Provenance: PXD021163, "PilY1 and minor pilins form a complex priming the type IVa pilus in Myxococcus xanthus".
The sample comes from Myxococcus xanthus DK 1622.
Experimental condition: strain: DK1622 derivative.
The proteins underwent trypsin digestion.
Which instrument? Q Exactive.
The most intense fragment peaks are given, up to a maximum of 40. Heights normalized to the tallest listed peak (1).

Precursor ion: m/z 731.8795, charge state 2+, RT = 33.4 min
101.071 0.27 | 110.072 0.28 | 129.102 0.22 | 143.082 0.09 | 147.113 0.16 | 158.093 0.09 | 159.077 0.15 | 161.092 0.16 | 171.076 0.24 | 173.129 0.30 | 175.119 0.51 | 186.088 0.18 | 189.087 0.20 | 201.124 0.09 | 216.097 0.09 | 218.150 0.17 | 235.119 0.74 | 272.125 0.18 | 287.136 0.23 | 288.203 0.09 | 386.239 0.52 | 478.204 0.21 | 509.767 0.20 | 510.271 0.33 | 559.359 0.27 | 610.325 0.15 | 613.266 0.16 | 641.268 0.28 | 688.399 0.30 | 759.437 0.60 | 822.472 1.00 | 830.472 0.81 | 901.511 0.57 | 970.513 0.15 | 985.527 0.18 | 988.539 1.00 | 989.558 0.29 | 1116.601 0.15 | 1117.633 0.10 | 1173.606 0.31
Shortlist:
- TSTGQSAAAEATVLR	near certain, 99%
Modifications: none | Calculated monoisotopic mass: 1461.7423 Da | Precursor mass error: +1.4 ppm | Bonds covered: 10 of 14 | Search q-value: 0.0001 | Protein match: Uncharacterized protein (MXAN_5329, Q1D1J4) | Residues: 85-99 | Taxon: Myxococcus xanthus | Residues whose order the peaks leave open: T1-S2, T3-G4, A11-V13
Annotation:
  101.071 imm Q
  143.082 internal-AA
  158.093 y1-NH3
  159.077 internal-TG
  161.092 a2
  171.076 b2-H2O
  173.129 internal-TV-CO
  175.119 y1
  186.088 internal-GQ
  189.087 b2
  201.124 internal-TV
  216.097 internal-QS
  272.125 b3-H2O
  287.136 internal-TGQ
  288.203 y2
  559.359 y5
  688.399 y6
  759.437 y7
  830.472 y8
  901.511 y9
  988.539 y10
  1116.601 y11